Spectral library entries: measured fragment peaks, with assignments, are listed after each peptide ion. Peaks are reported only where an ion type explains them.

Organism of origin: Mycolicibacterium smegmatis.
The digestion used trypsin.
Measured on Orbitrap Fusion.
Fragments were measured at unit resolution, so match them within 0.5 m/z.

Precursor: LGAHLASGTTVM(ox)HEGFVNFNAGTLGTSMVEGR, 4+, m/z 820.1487
> 836.47;1000 = y8
> 920.17;570 = b18 2+
> 232.16;407 = y2
> 492.35;402 = b5
> 837.45;397 = y8 M+1
> 863.13;298 = b17 2+
> 379.23;291 = b4
> 678.41;286 = y6
> 779.43;273 = y7
> 1050.70;254 = b20 2+ or y10
> 120.20;249 = imm F
> 993.80;248 = y19 2+ or b19 2+
> 1107.63;246 = y11
> 460.30;243 = y4
> 563.40;224 = b6
> 351.25;215 = a4
> 464.31;203 = a5
> 361.18;185 = y3
> 949.57;182 = y9
> 591.34;168 = y5
> 1008.68;150 = b11
> 175.20;146 = y1
> 493.41;107 = b5 M+1
> 215.14;107 = y2-NH3
> 1178.73;96 = y12
> 647.16;91 = b13 2+ or y13 2+
> 1108.67;91 = y11 M+1
> 171.07;73 = b2
> 158.06;67 = y1-NH3
Match probability: 0.98

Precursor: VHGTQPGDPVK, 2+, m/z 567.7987
> 343.24;1000 = y3
> 237.19;961 = b2
> 898.48;753 = y9
> 518.38;656 = y10 2+
> 612.37;596 = y6
> 147.16;387 = y1
> 209.18;270 = a2
> 523.27;220 = b5
> 792.41;210 = b8
> 899.52;161 = y9 M+1
> 294.17;155 = b3
> 130.07;154 = y1-NH3
> 129.06;110 = y1-H2O
> 509.34;110 = y10-H2O 2+
> 613.40;110 = y6 M+1
> 841.52;103 = y8
> 246.17;84 = y2
> 505.22;79 = b5-H2O
> 395.30;71 = b4
> 880.47;67 = y9-H2O
> 594.32;58 = y6-H2O
> 793.37;57 = b8 M+1
> 377.21;55 = b4-H2O
> 723.41;48 = y7-NH3
> 740.39;47 = y7
> 889.43;47 = b9
> 325.26;43 = y3-H2O
> 842.35;40 = y8 M+1
> 988.58;37 = b10
> 774.33;37 = b8-H2O
> 722.48;32 = y7-H2O
> 458.29;32 = y4
> 1035.53;27 = y10
> 677.30;27 = b7
> 960.48;25 = a10
Match probability: 0.99